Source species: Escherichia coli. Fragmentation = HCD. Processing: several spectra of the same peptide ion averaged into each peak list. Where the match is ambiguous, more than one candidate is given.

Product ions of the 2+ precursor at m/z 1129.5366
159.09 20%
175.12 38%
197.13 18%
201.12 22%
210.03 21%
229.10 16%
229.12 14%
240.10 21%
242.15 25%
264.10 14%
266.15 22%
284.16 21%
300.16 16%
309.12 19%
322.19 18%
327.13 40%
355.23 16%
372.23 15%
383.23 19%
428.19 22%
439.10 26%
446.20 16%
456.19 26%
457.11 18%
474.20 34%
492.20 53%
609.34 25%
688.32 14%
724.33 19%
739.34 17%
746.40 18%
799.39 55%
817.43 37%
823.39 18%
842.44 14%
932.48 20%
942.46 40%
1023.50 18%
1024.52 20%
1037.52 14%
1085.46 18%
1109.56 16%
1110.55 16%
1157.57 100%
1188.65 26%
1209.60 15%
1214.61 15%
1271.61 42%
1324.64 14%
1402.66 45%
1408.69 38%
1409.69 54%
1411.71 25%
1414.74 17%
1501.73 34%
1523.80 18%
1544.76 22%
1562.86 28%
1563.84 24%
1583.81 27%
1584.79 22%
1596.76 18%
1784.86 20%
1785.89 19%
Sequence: Q[Gln->pyro-Glu]QSFPSVVMNPQDAHSAYIR - very high
PTMs: cyclisation to pyroglutamate on Q1 | Elemental formula: C99H148N28O31S | Cleavages seen: 11 of 19 | Protein: Constitutive ornithine decarboxylase (speC, P21169) | Residues: 610-629 | Order not shown by the fragments: Q1-Q2, P5-V7, P11-D13, S16-I19
Assignments: 175.12: y1; 240.10: b2; 266.15: internal PSV-H2O; 284.16: internal PSV; 309.12: b3-H2O; 327.13: b3; 383.23: internal PSVV; 446.20: a4; 456.19: b4-H2O; 474.20: b4; 609.34: y5; 739.34: b7-H2O; 746.40: y6; 817.43: y7; 1157.57: y10; 1271.61: y11; 1402.66: y12; 1501.73: y13